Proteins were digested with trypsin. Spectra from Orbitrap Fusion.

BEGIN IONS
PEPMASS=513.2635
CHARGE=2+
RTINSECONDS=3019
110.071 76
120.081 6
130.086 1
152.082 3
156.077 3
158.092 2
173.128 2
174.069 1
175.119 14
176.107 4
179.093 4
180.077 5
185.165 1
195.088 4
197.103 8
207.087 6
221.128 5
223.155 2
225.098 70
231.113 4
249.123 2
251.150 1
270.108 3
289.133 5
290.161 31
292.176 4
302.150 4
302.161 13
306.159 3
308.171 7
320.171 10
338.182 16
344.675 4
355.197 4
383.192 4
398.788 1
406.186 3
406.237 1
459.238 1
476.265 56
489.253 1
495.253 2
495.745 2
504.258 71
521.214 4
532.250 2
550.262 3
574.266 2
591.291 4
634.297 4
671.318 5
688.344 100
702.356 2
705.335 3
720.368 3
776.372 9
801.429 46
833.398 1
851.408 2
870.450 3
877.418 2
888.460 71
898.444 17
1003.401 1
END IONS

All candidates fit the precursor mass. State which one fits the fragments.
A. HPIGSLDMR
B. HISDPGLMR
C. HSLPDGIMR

Best fit: C

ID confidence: very high, 99%
Ions assigned: imm. H 110.07; y1-NH3 158.09; y1 175.12; a2 197.10; b2-H2O 207.09; b2 225.10; int. PDG 270.11; y2-NH3 289.13; y2 306.16; b3-H2O 320.17; b3 338.18; y6++ 344.68; int. LPDG 383.19; y4-NH3 459.24; y4 476.27; prec-H2O++ 504.26; b5-H2O 532.25; b5 550.26; y5-NH3 574.27; y5 591.29; y6-NH3 671.32; y6 688.34; b7-H2O 702.36; b7 720.37; y7 801.43; b8-H2O 833.40; b8 851.41; y8-H2O 870.45; y8 888.46